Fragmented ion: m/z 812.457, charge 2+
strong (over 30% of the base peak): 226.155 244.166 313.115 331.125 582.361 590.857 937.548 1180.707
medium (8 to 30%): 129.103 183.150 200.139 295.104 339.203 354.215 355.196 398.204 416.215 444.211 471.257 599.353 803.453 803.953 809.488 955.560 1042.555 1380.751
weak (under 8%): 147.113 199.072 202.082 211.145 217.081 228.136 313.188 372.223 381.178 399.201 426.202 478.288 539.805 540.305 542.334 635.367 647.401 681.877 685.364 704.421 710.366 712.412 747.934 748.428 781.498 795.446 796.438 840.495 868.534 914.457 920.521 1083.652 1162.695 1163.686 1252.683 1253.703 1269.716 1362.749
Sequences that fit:
1) ESNIPKSSAKPIQPK, probability 99%
Calculated mass: 1622.8992 Da
Bonds covered: 13 of 14
Protein: Thioredoxin domain-containing protein 2 (TXNDC2, Q86VQ3)
Residues: 146-160
Observed mass: 1622.899 Da
Residues whose order the peaks leave open: P11-I12
Explained peaks: 129.103 [y1-H2O], 147.113 [y1], 183.150 [internal IP-CO], 199.072 [b2-H2O], 200.139 [internal AK], 202.082 [internal SN], 211.145 [internal IP], 217.081 [b2], 226.155 [y2-H2O], 228.136 [internal NI], 244.166 [y2], 313.115 [b3-H2O], 313.188 [internal PKS], 331.125 [b3], 339.203 [internal PIQ], 354.215 [y3-H2O], 355.196 [y3-NH3], 372.223 [y3], 416.215 [a4], 426.202 [b4-H2O], 444.211 [b4], 471.257 [internal PKSSA], 478.288 [y9++], 542.334 [y10++], 582.361 [y5], 590.857 [y11++], 599.353 [internal PKSSAK], 647.401 [y12++], 681.877 [b13-H2O++], 704.421 [y13++], 747.934 [y14++], 781.498 [y7], 803.453 [parent-H2O++], 803.953 [parent-NH3++], 868.534 [y8], 914.457 [b9], 937.548 [y9-H2O], 955.560 [y9], 1042.555 [b10], 1083.652 [y10], 1162.695 [y11-H2O], 1163.686 [y11-NH3], 1180.707 [y11], 1252.683 [b12], 1362.749 [b13-H2O], 1380.751 [b13]

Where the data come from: Sample origin: Homo sapiens. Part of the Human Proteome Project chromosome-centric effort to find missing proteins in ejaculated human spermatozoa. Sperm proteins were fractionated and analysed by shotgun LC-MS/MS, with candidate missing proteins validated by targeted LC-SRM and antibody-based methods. Experimental condition: material: ejaculated spermatozoa. Cleaved with trypsin. Fragmentation was done with HCD.